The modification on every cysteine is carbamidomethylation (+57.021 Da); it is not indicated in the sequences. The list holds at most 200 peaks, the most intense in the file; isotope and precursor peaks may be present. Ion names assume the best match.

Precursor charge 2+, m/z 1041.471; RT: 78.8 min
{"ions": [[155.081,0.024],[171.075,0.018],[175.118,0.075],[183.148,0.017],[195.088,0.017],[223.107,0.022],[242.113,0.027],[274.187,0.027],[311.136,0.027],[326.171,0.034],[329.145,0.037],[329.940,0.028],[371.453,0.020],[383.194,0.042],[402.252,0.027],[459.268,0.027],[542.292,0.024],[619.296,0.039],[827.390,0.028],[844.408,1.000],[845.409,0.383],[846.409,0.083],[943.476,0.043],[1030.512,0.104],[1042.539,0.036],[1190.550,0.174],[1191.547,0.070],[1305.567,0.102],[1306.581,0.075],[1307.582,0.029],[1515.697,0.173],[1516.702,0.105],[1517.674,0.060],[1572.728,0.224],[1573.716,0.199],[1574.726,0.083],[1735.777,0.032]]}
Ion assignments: 175.118 -> y1; 274.187 -> y2; 402.252 -> y3; 459.268 -> y4; 619.296 -> y5; 844.408 -> y7; 943.476 -> y8; 1030.512 -> y9; 1190.550 -> y10; 1305.567 -> y11; 1515.697 -> y13; 1572.728 -> y14; 1735.777 -> y15; 827.390 -> y7-NH3; 242.113 -> b3-H2O; 329.145 -> b4-H2O; 155.081 -> internal GP; 326.171 -> internal PLD; 383.194 -> internal GPLD; 845.409 -> y7 isotope; 846.409 -> y7 2nd isotope; 1191.547 -> y10 isotope; 1306.581 -> y11 isotope; 1307.582 -> y11 2nd isotope; 1516.702 -> y13 isotope
Leading candidate: ASTSYGPLDCSVPQCGQVR [confident, 99%]
Mods: only the fixed ones
Bond coverage: 13 of 18
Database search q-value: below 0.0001
Residues whose order the peaks leave open: A1-S4, P7-L8, P13-Q14

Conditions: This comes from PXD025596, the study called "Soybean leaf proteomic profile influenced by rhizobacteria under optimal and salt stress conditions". Sample organism: Glycine max. Sample details: material: leaf; setting: growth chamber, vermiculite; time: 28 days after planting. Enzyme: trypsin. These spectra were measured on Q Exactive HF.